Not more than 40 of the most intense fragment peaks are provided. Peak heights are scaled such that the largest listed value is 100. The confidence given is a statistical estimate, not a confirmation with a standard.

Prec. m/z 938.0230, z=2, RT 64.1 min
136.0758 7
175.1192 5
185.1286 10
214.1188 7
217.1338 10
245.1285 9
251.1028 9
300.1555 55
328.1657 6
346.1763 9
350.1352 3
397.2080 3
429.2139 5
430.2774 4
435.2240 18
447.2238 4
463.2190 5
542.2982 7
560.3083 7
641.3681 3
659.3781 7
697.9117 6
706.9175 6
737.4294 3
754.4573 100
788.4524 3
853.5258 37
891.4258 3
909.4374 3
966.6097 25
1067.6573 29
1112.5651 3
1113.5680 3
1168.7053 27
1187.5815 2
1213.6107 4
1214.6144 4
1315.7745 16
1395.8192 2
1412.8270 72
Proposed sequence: IADYPFTTLVPNLGVVR
Match confidence: 99%
Monoisotopic mass: 1874.0302 Da
Intensity explained: 90%
Cleavages seen: 11 of 16
Protein: GTPase Obg (obg, P72931)
Protein positions: 186-202
Protein's organism: Synechocystis sp.
Order not shown by the fragments: I1-A2, P11-L13, G14-V16
Peak assignments:
136.0758 7 immonium Y
175.1192 5 y1
185.1286 10 b2
214.1188 7 none
217.1338 10 int. PF-28
245.1285 9 int. PF
251.1028 9 none
300.1555 55 b3
328.1657 6 int. PFT-18
346.1763 9 int. PFT
350.1352 3 int. ADY
397.2080 3 none
429.2139 5 none
430.2774 4 y4
435.2240 18 a4
447.2238 4 int. PFTT
463.2190 5 b4
542.2982 7 none
560.3083 7 int. PFTTL
641.3681 3 none
659.3781 7 int. PFTTLV
697.9117 6 y13-18(2+)
706.9175 6 y13(2+)
737.4294 3 y7-17
754.4573 100 y7
788.4524 3 y14(2+)
853.5258 37 y8
891.4258 3 b8-18
909.4374 3 b8
966.6097 25 y9
1067.6573 29 y10
1112.5651 3 none
1113.5680 3 none
1168.7053 27 y11
1187.5815 2 none
1213.6107 4 none
1214.6144 4 none
1315.7745 16 y12
1395.8192 2 none
1412.8270 72 y13

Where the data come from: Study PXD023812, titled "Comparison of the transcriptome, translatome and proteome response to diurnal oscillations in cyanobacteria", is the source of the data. This one is from Synechocystis sp. PCC 6803 substr. GT-I. Sample conditions: strain: PCC 6803 substrain GT-I; material: cells; medium: BG-11; setting: turbidostat photobioreactor, artificial day-night light regime, 7% CO2. The digesting enzyme was trypsin. Spectra were acquired by HCD fragmentation; the instrument was Q Exactive HF.